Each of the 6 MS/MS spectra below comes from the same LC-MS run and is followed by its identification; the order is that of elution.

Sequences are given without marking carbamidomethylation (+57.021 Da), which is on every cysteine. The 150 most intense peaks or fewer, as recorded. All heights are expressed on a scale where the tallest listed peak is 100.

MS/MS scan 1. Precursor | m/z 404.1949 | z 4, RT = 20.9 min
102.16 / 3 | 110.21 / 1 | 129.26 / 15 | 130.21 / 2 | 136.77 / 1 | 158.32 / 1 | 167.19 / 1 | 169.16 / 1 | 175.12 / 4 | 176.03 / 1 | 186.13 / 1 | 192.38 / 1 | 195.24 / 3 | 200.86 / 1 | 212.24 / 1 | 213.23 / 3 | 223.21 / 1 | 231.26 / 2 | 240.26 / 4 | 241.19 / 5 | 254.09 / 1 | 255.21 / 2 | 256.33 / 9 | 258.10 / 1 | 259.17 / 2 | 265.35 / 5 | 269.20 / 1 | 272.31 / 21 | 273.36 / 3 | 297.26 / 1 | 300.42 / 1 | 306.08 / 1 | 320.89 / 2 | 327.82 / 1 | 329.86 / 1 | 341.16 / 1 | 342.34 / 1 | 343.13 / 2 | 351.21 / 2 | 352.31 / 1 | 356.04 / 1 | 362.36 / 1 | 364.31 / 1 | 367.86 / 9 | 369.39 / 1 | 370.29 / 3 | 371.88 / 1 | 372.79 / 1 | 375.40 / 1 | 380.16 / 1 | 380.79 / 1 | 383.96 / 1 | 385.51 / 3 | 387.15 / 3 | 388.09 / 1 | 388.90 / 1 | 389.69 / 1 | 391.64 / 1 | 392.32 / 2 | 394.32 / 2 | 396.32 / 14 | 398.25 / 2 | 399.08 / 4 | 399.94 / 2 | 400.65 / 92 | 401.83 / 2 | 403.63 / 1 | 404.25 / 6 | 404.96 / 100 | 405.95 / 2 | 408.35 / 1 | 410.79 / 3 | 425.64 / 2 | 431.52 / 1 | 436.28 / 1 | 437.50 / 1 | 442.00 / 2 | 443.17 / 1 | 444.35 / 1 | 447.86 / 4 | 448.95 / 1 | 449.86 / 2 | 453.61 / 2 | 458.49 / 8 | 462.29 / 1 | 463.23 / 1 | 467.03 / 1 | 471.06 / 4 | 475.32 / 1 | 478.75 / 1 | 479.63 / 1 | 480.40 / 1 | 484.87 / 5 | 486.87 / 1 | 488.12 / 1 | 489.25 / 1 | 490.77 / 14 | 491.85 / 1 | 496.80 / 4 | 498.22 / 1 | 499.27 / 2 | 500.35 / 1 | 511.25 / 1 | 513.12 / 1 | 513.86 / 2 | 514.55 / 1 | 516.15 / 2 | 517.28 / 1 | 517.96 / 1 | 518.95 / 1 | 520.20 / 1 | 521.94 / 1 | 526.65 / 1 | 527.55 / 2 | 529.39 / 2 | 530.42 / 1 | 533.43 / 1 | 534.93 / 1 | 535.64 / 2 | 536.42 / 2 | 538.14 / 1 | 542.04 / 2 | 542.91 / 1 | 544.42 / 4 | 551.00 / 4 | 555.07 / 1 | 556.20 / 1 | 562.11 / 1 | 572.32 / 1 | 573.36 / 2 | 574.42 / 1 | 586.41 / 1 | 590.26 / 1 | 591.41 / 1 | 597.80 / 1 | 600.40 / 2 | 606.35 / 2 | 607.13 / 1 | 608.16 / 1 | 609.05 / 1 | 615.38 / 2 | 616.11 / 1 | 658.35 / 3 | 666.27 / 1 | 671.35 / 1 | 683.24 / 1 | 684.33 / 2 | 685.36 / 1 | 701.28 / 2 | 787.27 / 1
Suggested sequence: TEAPESPCPTGSKPR (90%)
PTMs: only the fixed ones | Formula: C66H108N20O25S | Observed mass: 1612.750 Da
Peak identities: y1 = 175.12, b2-H2O = 213.23, b2 = 231.26, y2 = 272.31, y3 = 400.65, y3 isotope = 401.83, y5 = 544.42, b6 = 615.38

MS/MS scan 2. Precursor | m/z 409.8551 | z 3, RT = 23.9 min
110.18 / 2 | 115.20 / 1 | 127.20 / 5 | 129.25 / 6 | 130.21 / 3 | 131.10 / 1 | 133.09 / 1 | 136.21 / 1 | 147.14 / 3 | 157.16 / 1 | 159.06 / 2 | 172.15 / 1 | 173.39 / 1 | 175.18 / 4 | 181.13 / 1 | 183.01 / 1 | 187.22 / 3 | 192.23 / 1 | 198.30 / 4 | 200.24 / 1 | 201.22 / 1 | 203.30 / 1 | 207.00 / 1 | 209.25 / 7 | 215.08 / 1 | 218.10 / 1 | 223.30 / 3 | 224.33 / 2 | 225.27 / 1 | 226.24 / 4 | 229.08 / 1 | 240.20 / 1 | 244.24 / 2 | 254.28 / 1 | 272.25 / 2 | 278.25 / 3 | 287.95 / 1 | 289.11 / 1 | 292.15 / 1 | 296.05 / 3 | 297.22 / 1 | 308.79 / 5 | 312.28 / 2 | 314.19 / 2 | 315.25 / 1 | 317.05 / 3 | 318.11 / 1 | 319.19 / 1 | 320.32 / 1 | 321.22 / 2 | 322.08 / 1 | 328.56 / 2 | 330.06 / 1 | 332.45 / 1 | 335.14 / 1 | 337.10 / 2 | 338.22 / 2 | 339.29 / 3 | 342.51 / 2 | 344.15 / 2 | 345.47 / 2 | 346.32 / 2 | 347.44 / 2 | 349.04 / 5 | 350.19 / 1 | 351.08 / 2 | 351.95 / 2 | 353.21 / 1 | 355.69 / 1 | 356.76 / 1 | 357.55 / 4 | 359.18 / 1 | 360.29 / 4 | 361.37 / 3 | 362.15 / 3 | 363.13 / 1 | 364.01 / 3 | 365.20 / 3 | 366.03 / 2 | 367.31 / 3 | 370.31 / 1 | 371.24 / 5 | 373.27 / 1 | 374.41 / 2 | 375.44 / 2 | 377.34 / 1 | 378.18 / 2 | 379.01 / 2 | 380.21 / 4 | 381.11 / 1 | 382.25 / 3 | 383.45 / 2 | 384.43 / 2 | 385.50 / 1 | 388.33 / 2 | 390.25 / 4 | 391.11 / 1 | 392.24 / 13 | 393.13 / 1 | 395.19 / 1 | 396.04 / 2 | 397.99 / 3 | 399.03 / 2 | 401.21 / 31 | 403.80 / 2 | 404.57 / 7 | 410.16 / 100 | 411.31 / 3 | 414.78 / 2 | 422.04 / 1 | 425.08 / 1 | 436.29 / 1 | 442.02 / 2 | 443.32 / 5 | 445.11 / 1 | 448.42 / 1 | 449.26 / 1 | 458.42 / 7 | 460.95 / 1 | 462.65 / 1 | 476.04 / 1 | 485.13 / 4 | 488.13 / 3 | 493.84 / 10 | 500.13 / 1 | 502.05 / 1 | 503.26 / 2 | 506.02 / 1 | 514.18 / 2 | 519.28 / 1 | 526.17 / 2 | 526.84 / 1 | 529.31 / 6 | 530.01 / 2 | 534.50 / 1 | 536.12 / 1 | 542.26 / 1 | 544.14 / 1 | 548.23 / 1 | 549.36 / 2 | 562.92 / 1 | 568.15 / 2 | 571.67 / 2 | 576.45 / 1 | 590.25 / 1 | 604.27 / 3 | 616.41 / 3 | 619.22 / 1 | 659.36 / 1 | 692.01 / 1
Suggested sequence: EESAASGGAAYSK (90%)
PTMs: none | Formula: C50H78N14O22 | Observed mass: 1226.543 Da
Peak identities: y1 = 147.14, b5 = 488.13

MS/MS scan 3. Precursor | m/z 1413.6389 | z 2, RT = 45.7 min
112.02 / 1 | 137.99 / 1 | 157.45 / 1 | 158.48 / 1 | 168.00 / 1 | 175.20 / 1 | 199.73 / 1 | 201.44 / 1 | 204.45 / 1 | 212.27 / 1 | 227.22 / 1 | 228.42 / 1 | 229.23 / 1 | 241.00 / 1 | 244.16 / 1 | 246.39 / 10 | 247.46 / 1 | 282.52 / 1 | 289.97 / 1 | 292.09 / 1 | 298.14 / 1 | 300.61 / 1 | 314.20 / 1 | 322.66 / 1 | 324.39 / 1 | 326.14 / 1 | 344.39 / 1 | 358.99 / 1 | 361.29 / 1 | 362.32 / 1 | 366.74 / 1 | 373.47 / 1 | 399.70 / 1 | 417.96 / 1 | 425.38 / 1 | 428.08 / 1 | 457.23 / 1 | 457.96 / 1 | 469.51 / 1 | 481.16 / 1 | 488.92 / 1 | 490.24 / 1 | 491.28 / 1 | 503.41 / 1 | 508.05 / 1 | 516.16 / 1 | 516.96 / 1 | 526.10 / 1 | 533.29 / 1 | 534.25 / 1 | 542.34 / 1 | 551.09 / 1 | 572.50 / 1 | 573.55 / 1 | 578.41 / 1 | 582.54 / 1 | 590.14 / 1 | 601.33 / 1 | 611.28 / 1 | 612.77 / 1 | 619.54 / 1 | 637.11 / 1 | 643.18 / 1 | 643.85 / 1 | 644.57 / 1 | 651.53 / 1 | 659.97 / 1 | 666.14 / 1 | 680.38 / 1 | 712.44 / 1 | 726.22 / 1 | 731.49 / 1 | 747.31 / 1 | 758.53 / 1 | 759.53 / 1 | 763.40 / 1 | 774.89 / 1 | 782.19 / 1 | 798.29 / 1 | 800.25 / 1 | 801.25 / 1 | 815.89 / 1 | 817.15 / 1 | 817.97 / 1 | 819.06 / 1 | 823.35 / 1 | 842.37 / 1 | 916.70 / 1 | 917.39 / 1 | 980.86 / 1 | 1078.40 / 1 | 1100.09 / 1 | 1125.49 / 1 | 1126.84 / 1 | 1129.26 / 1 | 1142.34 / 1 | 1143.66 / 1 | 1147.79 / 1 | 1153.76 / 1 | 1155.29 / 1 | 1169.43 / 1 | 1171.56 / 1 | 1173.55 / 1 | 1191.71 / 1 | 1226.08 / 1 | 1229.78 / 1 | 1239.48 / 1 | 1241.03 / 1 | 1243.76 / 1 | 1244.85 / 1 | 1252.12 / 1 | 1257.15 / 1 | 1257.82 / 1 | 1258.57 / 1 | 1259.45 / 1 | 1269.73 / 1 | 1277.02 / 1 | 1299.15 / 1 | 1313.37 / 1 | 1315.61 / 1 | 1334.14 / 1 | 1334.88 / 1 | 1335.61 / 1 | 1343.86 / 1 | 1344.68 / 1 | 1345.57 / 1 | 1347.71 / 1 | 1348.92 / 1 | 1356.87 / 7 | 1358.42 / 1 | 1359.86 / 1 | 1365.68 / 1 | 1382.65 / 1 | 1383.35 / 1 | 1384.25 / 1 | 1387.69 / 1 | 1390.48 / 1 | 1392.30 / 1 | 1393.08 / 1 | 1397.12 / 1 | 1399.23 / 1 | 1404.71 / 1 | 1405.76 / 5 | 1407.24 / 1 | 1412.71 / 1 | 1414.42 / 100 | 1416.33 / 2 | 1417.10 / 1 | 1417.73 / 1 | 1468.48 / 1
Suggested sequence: DSSSRPETGPNESPAATPEVPTEEDAR (99%)
PTMs: none | Formula: C114H180N34O50 | Observed mass: 2825.263 Da
Peak identities: y2-NH3 = 229.23, y2 = 246.39, y3-NH3 = 344.39, y3 = 361.29, y3 isotope = 362.32, y4 = 490.24, y4 isotope = 491.28, b5 = 533.29, b7 = 759.53, y22 2+ = 1147.79, y11 = 1243.76, y11 isotope = 1244.85, b12 = 1257.82, b13 = 1344.68, precursor-H2O 2+ = 1404.71

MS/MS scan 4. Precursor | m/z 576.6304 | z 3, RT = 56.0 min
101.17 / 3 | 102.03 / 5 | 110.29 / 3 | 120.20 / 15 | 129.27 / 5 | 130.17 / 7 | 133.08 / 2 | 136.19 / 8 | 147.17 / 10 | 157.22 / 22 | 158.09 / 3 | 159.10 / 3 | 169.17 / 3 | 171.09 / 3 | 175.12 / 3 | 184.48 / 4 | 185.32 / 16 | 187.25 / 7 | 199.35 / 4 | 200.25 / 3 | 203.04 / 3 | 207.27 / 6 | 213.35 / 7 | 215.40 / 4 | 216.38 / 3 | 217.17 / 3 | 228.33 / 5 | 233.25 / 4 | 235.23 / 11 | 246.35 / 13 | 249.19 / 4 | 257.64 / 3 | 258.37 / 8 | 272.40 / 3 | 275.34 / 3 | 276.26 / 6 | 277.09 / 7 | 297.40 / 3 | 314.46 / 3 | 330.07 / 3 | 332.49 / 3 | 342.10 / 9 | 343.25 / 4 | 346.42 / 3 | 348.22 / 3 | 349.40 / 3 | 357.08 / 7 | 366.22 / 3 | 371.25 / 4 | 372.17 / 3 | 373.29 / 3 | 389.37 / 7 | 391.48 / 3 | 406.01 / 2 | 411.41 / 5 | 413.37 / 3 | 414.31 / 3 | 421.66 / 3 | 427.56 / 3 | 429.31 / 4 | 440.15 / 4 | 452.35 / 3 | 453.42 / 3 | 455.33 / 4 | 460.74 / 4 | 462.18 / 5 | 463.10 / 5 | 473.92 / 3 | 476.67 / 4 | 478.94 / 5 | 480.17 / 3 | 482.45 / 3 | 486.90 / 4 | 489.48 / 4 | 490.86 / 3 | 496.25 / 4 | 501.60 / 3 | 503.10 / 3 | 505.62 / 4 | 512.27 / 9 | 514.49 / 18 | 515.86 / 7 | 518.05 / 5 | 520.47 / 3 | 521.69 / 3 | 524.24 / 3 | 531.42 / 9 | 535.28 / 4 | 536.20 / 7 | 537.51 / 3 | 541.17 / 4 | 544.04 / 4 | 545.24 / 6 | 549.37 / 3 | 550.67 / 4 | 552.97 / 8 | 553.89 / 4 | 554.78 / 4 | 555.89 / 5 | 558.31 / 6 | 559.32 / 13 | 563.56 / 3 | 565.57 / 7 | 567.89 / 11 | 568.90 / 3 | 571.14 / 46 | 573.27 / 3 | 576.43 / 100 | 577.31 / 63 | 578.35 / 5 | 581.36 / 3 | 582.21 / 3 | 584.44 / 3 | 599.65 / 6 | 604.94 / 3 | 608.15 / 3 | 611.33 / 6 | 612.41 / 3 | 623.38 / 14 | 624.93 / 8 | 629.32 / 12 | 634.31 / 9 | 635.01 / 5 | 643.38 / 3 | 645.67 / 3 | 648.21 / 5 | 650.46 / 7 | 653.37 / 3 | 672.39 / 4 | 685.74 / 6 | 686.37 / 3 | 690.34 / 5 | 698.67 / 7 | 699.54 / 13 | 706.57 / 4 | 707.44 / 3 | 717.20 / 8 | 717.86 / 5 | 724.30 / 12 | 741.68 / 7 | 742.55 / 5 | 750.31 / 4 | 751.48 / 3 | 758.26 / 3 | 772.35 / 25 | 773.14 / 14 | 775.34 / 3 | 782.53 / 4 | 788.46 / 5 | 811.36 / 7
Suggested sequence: ALFEYILHHENDVK (99%)
PTMs: none | Formula: C80H118N20O23 | Observed mass: 1726.869 Da
Peak identities: immonium H = 110.29, immonium F = 120.20, immonium Y = 136.19, y1 = 147.17, a2 = 157.22, b2 = 185.32, y2 = 246.35, y7 2+ = 440.15, y9 2+ = 552.97, y12 2+ = 772.35

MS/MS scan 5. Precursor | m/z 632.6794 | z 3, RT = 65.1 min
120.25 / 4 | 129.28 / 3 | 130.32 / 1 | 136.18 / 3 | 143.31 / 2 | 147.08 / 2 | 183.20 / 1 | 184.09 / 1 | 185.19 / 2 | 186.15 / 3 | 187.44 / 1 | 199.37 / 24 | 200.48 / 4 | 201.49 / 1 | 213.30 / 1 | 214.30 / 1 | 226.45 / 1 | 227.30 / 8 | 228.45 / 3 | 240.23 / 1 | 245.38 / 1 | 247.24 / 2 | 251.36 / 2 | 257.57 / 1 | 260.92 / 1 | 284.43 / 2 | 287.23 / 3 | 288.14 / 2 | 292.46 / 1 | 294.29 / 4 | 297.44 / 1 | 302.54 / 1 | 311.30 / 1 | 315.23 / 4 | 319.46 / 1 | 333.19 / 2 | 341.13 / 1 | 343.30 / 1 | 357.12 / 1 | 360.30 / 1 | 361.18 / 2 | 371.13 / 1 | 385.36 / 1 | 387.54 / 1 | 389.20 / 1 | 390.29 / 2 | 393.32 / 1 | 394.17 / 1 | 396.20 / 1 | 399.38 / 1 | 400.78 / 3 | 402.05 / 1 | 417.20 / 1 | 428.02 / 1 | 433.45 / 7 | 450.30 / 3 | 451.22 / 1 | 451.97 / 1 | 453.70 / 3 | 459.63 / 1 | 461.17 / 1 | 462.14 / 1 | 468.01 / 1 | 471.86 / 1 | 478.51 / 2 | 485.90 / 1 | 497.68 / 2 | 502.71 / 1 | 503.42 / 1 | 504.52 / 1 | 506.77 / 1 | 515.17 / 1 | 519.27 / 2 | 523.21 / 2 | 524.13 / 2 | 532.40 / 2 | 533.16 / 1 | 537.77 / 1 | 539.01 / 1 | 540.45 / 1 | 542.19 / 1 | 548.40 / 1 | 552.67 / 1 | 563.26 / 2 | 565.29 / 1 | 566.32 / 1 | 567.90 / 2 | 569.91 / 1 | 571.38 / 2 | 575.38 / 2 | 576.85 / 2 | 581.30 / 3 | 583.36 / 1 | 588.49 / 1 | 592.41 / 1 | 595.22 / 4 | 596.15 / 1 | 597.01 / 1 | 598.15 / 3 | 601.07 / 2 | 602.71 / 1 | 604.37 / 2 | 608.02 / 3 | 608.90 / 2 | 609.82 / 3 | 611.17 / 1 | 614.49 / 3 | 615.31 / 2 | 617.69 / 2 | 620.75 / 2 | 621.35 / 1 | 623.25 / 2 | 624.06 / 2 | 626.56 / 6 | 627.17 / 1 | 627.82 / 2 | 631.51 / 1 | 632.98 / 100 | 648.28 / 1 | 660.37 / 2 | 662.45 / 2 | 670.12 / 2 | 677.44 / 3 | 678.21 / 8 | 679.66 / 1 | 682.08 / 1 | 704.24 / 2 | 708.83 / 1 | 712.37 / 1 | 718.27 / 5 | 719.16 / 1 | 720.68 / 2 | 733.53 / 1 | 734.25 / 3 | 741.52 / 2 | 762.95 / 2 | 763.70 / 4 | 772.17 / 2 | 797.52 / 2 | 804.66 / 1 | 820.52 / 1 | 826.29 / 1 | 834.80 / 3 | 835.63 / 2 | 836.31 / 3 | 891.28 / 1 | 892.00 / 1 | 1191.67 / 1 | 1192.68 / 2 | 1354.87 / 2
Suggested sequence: ILGSGIYSSSVLHGMVFK via the M+1 peak (90%); alternatively SRPEAHTLLTAGSDSLIK (5%)
PTMs: none | Formula: C87H139N21O24S | Observed mass: 1895.016 Da (M+1 peak)
Peak identities, taking the likeliest candidate: immonium F = 120.25, y1-H2O = 129.28, immonium Y = 136.18, y1 = 147.08, a2 = 199.37, b2 = 227.30, b3 = 284.43, y2 = 294.29, y3 = 393.32, y5 = 581.30, precursor-H2O 3+ = 626.56, b14-H2O 2+ = 677.44, y12 2+ = 678.21, b7 = 704.24, y6 = 718.27, y6 isotope = 719.16, y13 2+ = 734.25, y14 2+ = 762.95, y16 2+ = 834.80, y11 = 1191.67, y12 = 1354.87

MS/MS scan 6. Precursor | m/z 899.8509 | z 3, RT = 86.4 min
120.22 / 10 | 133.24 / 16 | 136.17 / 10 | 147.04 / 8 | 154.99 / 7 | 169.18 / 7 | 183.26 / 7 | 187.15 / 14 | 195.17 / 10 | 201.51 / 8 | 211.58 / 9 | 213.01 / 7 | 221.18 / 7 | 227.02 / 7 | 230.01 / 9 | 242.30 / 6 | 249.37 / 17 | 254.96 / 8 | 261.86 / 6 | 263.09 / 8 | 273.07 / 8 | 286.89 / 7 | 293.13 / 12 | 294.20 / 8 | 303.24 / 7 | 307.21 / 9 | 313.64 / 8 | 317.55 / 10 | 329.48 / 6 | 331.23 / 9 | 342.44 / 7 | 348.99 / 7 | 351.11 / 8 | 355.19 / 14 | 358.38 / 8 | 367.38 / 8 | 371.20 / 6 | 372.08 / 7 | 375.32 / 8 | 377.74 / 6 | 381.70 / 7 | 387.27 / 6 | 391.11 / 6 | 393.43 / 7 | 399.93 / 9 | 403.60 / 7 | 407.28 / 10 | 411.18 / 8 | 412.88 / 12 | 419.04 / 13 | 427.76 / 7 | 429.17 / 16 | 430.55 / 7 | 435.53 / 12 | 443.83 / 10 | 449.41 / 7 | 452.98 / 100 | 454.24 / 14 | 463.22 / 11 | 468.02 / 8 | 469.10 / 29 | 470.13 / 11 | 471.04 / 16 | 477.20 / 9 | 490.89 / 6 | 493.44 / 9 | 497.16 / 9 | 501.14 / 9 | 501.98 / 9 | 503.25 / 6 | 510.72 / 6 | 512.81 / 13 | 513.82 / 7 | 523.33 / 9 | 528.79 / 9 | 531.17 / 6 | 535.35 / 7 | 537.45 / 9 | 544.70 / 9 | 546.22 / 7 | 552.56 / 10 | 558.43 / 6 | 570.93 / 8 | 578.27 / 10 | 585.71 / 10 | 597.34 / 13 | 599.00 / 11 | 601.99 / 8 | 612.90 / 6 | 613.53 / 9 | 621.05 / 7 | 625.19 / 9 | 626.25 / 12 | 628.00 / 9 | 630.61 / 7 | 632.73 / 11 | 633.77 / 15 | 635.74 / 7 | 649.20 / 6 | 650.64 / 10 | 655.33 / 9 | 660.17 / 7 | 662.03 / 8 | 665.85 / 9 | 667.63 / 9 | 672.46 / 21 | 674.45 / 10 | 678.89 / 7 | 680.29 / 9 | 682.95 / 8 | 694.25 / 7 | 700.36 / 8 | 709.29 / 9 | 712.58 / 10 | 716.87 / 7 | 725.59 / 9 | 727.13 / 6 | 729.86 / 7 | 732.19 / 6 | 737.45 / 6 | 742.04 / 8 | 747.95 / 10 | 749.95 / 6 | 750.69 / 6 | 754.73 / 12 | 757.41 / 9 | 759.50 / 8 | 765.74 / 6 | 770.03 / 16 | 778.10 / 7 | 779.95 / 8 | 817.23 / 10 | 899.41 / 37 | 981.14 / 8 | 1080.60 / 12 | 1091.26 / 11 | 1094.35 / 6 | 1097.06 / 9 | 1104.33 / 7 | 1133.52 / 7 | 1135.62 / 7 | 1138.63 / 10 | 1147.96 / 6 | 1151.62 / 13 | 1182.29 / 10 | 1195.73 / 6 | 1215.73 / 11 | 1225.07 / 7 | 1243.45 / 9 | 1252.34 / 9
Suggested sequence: VLTVTAVQENLMSALAEARKGLAALK (90%)
PTMs: none | Formula: C118H209N33O36S | Observed mass: 2696.531 Da
Peak identities: y1 = 147.04, b2-H2O = 195.17, y3 = 331.23, y7 or y14 2+ = 700.36, b11-NH3 = 1151.62, y24 2+ = 1243.45

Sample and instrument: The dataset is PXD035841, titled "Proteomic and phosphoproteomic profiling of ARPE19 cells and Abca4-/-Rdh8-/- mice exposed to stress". Species listed for the study: Homo sapiens and Mus musculus. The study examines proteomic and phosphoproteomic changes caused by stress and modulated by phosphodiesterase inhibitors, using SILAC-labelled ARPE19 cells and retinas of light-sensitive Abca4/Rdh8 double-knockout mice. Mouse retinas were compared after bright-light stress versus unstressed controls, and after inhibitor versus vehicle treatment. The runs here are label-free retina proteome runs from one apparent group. Sample details: genotype: Abca4-/-Rdh8-/- double knockout; material: retina. The protease here was trypsin. Instrument used: Orbitrap Fusion Lumos. Fragmentation used: HCD. Fragment masses are of low resolution, good to about 0.5 m/z.